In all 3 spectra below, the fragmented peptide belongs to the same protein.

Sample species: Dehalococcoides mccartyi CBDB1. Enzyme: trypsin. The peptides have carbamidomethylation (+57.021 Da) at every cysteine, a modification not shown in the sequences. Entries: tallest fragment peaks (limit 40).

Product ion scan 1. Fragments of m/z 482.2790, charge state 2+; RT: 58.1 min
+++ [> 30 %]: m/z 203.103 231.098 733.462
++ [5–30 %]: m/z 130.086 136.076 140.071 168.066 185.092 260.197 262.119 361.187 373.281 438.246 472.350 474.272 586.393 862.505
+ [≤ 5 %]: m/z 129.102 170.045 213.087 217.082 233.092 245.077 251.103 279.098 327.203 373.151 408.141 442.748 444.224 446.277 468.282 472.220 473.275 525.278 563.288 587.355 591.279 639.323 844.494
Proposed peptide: TEFNVILK
Est. probability: 0.99
Assigned peaks:
733.462 → y6
203.103 → a2
231.098 → b2
361.187 → FNV internal
862.505 → y7
586.393 → y5
260.197 → y2
373.281 → y3
474.272 → FNVI internal
130.086 → y1-NH3
262.119 → FN internal
472.350 → y4
129.102 → y1-H2O
327.203 → NVI internal
844.494 → y7-H2O
213.087 → b2-H2O
591.279 → b5
473.275 → precursor-H2O^2+
Another precursor seems to contribute: YDEYVKPELFNSPGHK (4+, m/z 481.49): b2 279.098, b3 408.141, y4 438.246, y5 525.278, y6 639.323

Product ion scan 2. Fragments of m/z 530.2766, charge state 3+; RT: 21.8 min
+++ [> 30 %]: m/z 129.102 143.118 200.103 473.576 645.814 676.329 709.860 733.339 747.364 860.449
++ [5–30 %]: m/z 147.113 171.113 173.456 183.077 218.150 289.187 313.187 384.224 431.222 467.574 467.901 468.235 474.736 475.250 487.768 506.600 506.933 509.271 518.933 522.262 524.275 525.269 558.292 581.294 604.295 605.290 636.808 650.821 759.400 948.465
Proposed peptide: AVKENVSKEEADAAK
Est. probability: 0.99
Assigned peaks:
709.860 → y13^2+
473.576 → y13^3+
143.118 → a2
129.102 → y1-H2O
733.339 → y7
645.814 → y12^2+
289.187 → y3
524.275 → y10^2+
147.113 → y1
604.295 → y6
506.933 → y14^3+ 13C
581.294 → y11^2+
636.808 → y12-H2O^2+
475.250 → y5
948.465 → y9
506.600 → y14^3+
650.821 → b12^2+
474.736 → y9^2+
431.222 → y8^2+
171.113 → b2
759.400 → y14^2+
525.269 → b5-NH3
218.150 → y2

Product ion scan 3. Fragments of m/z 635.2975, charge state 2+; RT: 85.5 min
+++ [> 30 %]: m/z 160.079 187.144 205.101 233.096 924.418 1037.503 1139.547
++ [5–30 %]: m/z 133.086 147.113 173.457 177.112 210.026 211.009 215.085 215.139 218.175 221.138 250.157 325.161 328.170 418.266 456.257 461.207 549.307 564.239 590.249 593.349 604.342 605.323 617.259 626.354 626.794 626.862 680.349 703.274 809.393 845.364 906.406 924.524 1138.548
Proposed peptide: MTIDEMMSAIK
Est. probability: 0.99
Assigned peaks:
924.418 → y8
1037.503 → y9
233.096 → b2
205.101 → a2
1139.547 → y10 13C
187.144 → TI-CO internal
809.393 → y7
1138.548 → y10
215.085 → b2-H2O
680.349 → y6
549.307 → y5
418.266 → y4
328.170 → b3-H2O
215.139 → TI internal
906.406 → y8-H2O
147.113 → y1
461.207 → b4
590.249 → b5
703.274 → b6-H2O

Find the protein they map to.
Large ribosomal subunit protein bL12 (rplL, Q3ZXY0).

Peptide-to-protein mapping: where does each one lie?
MTIDEMMSAIK (1-11), TEFNVILK (55-62), AVKENVSKEEADAAK (96-110).

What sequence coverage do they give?
28% of the sequence (34 out of 123 residues).